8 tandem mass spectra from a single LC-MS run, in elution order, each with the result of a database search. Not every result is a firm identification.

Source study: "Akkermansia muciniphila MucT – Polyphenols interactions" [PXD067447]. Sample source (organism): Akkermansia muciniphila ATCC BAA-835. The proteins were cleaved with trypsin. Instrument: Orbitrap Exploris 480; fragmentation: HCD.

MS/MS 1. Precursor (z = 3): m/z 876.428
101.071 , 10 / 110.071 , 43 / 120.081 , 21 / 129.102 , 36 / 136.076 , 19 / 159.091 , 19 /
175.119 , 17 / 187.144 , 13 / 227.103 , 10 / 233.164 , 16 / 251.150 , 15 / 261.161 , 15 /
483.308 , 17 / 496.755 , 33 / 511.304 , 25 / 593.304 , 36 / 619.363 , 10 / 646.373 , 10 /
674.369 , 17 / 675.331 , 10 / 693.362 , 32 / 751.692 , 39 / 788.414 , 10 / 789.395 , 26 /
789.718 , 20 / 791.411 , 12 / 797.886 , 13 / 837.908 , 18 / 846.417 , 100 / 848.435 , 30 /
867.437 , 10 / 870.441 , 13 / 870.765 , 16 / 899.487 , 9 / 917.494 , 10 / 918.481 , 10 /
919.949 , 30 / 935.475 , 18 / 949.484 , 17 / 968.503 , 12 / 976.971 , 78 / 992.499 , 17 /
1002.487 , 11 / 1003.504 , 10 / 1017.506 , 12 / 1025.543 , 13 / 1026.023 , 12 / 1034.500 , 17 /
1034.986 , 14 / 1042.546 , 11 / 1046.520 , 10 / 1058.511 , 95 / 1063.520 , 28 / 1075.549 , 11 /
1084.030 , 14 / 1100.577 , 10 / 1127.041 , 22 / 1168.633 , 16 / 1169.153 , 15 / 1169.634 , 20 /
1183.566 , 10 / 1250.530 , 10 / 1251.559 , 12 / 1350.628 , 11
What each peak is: 175.119 y1 +R; 992.499 y9; 496.755 y9(2+); 1350.628 y13; 797.886 y15(2+) +PF; 846.417 y16(2+) +P; 919.949 y17(2+) +F; 976.971 y18(2+) +N; 1058.511 y19(2+) +Y; 1127.041 y20(2+) +H; 751.692 y20(3+); 1183.566 y21(2+) +L; 261.161 b2 +FI; 511.304 b4 +LH; 674.369 b5 +Y; 788.414 b6 +N; 935.475 b7 +F; 837.908 y16-NH3(2+); 233.164 a2; 483.308 a4; 646.373 a5; 870.441 p-NH3(3+); 251.150 int(LH); 101.071 Q immonium; 110.071 H immonium; 120.081 F immonium; 136.076 Y immonium
Peptide matches:
1. FILHYNFPPFSVGDTGRFGGQNR at M+1 (very likely, 90%)
Modified residues: none; Matched intensity: 56%; Protein: Polyribonucleotide nucleotidyltransferase (pnp, B2UNA9); Protein's organism: Akkermansia muciniphila

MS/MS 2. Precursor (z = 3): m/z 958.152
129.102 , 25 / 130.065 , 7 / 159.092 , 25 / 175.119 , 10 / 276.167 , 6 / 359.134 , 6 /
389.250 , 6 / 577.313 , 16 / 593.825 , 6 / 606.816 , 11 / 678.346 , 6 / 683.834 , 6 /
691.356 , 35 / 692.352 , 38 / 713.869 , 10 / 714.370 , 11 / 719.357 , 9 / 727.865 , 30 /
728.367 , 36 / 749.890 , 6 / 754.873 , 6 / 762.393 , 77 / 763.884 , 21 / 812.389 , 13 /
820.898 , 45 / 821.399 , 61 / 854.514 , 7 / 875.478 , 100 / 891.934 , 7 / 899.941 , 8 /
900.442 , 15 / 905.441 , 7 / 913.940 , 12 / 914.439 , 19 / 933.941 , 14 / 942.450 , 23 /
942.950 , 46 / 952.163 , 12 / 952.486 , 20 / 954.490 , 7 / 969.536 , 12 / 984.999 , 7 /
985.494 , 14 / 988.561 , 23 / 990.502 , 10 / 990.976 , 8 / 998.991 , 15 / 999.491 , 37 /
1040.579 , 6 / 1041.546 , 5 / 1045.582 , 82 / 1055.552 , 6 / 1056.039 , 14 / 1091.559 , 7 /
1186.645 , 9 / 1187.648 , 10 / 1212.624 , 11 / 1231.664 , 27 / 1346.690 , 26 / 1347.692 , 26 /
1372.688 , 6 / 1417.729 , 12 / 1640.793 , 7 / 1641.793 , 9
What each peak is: 175.119 y1 +R; 276.167 y2 +T; 389.250 y3 +L; 577.313 y5 +GM; 691.356 y6 +N; 762.393 y7 +A; 875.478 y8 +I; 988.561 y9 +I; 1045.582 y10 +G; 1231.664 y11 +W; 1346.690 y12 +D; 1417.729 y13 +A; 854.514 b7; 969.536 b8 +D; 1040.579 b9 +A; 1212.624 b11 +GD; 606.816 b11(2+); 692.352 b13(2+) +GN; 727.865 b14(2+) +A; 1640.793 b16 +AD; 820.898 b16(2+); 913.940 b17(2+) +W; 942.450 b18(2+) +G; 998.991 b19(2+) +I; 942.950 y19-H2O(2+); 683.834 b13-NH3(2+); 719.357 b14-NH3(2+); 754.873 b15-NH3(2+); 812.389 b16-NH3(2+); 933.941 b18-NH3(2+); 359.134 int(DWG); 159.092 W immonium; 728.367 b14(2+) 13C; 821.399 b16(2+) 13C; 914.439 b17(2+) 13C; 999.491 b19(2+) 13C; 1347.692 y12 13C; 1641.793 b16 13C
Peptide matches:
1. KLEIRVDDAGDGNAADWGIIANGMLTR at M+1 (very likely, 90%)
Modified residues: none; Matched intensity: 78%; Protein: Glycosyl hydrolase family 98 putative carbohydrate binding module (Amuc_1438, B2UKY7); Protein's organism: Akkermansia muciniphila

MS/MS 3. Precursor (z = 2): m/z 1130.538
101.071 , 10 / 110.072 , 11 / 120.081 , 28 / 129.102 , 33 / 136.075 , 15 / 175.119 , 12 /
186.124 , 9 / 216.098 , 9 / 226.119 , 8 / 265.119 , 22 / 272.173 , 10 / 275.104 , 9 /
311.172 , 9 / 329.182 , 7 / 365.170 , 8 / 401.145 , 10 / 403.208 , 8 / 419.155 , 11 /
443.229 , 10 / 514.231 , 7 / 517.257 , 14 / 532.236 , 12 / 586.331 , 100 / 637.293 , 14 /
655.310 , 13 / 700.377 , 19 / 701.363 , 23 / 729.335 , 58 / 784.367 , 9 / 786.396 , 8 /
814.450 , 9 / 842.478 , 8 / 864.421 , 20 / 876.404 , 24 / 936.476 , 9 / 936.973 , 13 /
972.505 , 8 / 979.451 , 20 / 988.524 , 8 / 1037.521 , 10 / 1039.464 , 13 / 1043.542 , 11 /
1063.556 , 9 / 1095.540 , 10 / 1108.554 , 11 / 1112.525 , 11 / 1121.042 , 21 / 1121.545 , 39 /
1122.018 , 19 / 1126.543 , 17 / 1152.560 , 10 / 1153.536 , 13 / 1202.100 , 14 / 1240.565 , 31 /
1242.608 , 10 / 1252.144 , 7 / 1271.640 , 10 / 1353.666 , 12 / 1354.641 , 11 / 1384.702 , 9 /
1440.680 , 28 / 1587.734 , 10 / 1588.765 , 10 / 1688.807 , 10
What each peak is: 175.119 y1 +R; 586.331 y6; 701.363 y7 +D; 864.421 y8 +Y; 979.451 y9 +D; 1240.565 y11 +NF; 1353.666 y12 +L; 1440.680 y13 +S; 1587.734 y14 +F; 1688.807 y15 +T; 216.098 b2 +QS; 329.182 b3 +I; 443.229 b5 +GG; 311.172 b3-H2O; 655.310 b7-NH3; 101.071 a1; 1121.042 p-H2O(2+); 1121.545 p-NH3(2+); 120.081 F immonium; 136.075 Y immonium
Peptide matches:
1. QSIGGQTFSLNFDYDPSGGLR at M+1 (near certain, 98%)
Modified residues: none; Matched intensity: 43%; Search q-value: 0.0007; Protein: Sel1 domain protein repeat-containing protein (Amuc_1976, B2UNS3); Protein's organism: Akkermansia muciniphila

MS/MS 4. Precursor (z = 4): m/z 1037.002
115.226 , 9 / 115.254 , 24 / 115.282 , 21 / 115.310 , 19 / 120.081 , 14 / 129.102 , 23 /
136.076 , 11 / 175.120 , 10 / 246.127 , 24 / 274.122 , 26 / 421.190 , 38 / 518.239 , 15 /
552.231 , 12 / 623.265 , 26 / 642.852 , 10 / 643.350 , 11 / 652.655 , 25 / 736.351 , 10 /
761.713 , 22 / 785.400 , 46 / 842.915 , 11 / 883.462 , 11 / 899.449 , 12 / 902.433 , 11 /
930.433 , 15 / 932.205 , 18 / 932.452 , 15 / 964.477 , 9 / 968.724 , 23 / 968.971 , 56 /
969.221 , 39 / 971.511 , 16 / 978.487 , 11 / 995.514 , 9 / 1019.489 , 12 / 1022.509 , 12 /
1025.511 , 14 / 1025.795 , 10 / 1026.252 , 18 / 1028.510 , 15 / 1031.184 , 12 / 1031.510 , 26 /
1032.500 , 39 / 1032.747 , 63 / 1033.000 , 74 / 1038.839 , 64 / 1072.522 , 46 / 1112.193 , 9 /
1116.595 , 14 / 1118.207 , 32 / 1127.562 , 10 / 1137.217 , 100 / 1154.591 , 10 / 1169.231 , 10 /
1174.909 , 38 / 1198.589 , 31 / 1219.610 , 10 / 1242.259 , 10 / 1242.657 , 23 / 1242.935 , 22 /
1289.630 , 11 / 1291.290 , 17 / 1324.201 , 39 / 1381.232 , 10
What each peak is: 175.120 y1 +R; 785.400 y14(2+); 842.915 y15(2+) +D; 652.655 y17(3+) +RD; 761.713 y20(3+) +LVD; 1038.839 y28(3+); 1072.522 y29(3+) +T; 1118.207 y30(3+) +H; 1137.217 y31(3+) +G; 1174.909 y32(3+) +I; 1198.589 y33(3+) +A; 1242.259 y34(3+) +M; 1291.290 y35(3+) +F; 968.724 y35(4+); 274.122 b2 +C(+71.04)V; 421.190 b3 +F; 552.231 b4 +M; 623.265 b5 +A; 736.351 b6 +I; 930.433 b8 +GH; 518.239 y9-NH3(2+); 246.127 a2; 902.433 a8; 1032.500 p-H2O(4+); 1032.747 p-NH3(4+); 120.081 F immonium; 136.076 Y immonium; 968.971 y35(4+) 13C; 969.221 y35(4+) 13C2; 1033.000 p-NH3(4+) 13C
Peptide matches:
1. C(+71.04)VFMAIGHTPNTSFLGDLVDRDDAGYIIRETGMMATR (toss-up, 40%)

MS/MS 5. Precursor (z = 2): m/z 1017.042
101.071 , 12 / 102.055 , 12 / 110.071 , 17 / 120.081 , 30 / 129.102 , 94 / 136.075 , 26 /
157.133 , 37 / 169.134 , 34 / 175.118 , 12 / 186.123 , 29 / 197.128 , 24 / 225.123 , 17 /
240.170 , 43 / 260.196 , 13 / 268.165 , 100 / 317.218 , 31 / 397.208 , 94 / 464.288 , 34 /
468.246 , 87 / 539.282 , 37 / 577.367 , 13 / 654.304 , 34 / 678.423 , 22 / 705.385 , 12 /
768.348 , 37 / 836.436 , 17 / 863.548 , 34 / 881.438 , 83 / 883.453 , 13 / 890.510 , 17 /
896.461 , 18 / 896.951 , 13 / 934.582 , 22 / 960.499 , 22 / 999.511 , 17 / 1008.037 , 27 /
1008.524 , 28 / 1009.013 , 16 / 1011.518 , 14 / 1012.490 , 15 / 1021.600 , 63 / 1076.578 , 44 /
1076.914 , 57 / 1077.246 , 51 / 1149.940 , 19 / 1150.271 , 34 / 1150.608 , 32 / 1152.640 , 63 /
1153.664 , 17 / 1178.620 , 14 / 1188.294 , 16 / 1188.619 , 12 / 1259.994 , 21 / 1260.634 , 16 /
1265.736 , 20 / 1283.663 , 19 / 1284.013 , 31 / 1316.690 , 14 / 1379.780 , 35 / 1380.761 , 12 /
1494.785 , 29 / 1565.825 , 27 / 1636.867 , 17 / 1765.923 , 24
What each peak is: 260.196 y2 +KI; 317.218 y3 +G; 464.288 y4 +F; 577.367 y5 +L; 678.423 y6 +T; 863.548 y8 +GK; 934.582 y9 +A; 1021.600 y10 +S; 1152.640 y11 +M; 1265.736 y12 +L; 1379.780 y13 +N; 1494.785 y14 +D; 1565.825 y15 +A; 1636.867 y16 +A; 1765.923 y17 +E; 883.453 y17(2+); 268.165 b2 +(+26.02)-LQ; 397.208 b3 +E; 468.246 b4 +A; 539.282 b5 +A; 654.304 b6 +D; 768.348 b7 +N; 881.438 b8 +L; 1012.490 b9 +M; 240.170 a2; 1008.037 p-H2O(2+); 1008.524 p-NH3(2+); 186.123 int(GK); 101.071 Q immonium; 102.055 E immonium; 120.081 F immonium
Peptide matches:
1. (+26.02)-LQEAADNLMSAGKTLFGKI (very likely, 90%)
Modified residues: an acetaldehyde adduct on the N-terminus; Matched intensity: 58%; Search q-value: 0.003; Protein: Fructose-bisphosphate aldolase (Amuc_0721, B2UQ23); Protein's organism: Akkermansia muciniphila

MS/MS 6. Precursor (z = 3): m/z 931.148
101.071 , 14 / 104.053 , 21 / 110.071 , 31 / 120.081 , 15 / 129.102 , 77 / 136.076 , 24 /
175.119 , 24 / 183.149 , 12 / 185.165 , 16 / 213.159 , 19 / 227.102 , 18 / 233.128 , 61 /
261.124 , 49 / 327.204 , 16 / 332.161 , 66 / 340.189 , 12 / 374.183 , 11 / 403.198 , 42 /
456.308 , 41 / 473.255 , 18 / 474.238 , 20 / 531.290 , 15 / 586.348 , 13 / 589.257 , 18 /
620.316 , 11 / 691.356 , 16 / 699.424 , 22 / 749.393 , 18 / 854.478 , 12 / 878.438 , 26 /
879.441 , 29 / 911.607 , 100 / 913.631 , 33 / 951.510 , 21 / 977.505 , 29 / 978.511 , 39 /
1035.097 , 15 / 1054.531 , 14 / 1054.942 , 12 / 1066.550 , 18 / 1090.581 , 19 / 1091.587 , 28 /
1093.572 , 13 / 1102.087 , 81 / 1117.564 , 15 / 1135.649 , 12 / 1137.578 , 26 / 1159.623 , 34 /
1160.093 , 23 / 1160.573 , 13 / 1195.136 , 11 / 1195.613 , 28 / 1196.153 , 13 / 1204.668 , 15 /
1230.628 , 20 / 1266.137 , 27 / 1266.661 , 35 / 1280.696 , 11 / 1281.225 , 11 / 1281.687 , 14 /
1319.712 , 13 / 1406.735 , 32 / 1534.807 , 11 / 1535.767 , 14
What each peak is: 175.119 y1 +R; 620.316 y5; 691.356 y6 +A; 951.510 y8 +FL; 1066.550 y9 +D; 1137.578 y10 +A; 1535.767 y14; 1102.087 y20(2+); 1195.136 y22(2+) +AD; 1230.628 y23(2+) +A; 1266.137 y24(2+) +A; 261.124 b2 +(+26.02)-SF; 332.161 b3 +A; 403.198 b4 +A; 474.238 b5 +A; 589.257 b6 +D; 1093.572 y20-NH3(2+); 233.128 a2; 101.071 Q immonium; 104.053 M immonium; 120.081 F immonium
Peptide matches:
1. (+26.02)-SFAAADPLTDKIGQNVADFLAADMKR (long shot, 35%)

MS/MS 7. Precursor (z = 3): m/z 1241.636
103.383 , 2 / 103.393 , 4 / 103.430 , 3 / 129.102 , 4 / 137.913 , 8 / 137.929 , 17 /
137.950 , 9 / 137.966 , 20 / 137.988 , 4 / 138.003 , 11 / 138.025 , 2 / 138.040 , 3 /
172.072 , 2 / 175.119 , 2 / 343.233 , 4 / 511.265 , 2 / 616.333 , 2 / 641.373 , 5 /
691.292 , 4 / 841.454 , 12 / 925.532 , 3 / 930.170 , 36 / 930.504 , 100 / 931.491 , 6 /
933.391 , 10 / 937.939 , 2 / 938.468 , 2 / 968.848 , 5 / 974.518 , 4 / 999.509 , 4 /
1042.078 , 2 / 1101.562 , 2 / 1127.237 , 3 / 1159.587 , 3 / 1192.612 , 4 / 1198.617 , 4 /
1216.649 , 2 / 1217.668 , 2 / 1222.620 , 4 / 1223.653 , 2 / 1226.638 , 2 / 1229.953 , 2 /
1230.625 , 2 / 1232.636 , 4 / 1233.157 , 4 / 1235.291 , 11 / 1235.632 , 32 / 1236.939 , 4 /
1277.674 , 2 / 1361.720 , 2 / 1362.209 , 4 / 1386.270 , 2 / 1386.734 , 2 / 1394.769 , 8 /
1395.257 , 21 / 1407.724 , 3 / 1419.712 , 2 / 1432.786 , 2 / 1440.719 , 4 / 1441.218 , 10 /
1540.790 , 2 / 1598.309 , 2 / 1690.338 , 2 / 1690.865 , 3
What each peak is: 175.119 y1 +R; 641.373 y5; 841.454 y7 +AE; 1394.769 y24(2+); 172.072 b2 +NG; 933.391 b9; 1440.719 b26(2+); 511.265 y4-NH3; 938.468 y8-H2O; 1235.291 p-NH3(3+); 1235.632 p-NH3(3+) 13C; 1441.218 b26(2+) 13C
Peptide matches:
1. NGAPSYLDDPRYCTAIGLIRYAQILDAELPQQR at M+2 (toss-up, 55%)

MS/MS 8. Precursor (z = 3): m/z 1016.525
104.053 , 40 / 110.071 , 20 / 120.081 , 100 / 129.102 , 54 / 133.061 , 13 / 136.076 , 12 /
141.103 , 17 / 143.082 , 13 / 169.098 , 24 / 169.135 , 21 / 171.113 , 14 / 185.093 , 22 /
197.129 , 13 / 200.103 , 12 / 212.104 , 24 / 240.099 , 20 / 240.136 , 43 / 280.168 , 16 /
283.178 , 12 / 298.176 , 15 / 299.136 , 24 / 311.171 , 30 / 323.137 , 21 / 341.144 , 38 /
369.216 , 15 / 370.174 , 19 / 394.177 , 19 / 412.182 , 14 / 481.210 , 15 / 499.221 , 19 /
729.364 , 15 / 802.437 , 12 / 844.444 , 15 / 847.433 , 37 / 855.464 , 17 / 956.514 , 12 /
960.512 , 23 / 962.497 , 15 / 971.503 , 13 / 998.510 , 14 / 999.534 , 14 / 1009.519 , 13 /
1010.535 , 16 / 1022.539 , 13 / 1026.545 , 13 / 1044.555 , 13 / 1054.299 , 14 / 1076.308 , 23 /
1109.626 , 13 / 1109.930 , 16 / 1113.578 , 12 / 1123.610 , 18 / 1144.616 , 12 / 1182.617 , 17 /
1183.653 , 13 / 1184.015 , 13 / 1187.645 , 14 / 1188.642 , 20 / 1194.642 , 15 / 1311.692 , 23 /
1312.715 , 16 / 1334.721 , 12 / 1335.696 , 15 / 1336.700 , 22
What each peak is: 847.433 y7; 960.512 y8 +L; 1187.645 y10 +NL; 1334.721 y11 +F; 802.437 b8; 1188.642 b12; 1335.696 b13 +F; 169.098 b2-NH3; 1010.535 p-NH3(3+); 120.081 F immonium; 136.076 Y immonium; 1336.700 b13 13C
Peptide matches:
1. KGGLFEAVSGELFYTLFNLLSDQQITR at M+1 (likely, 75%)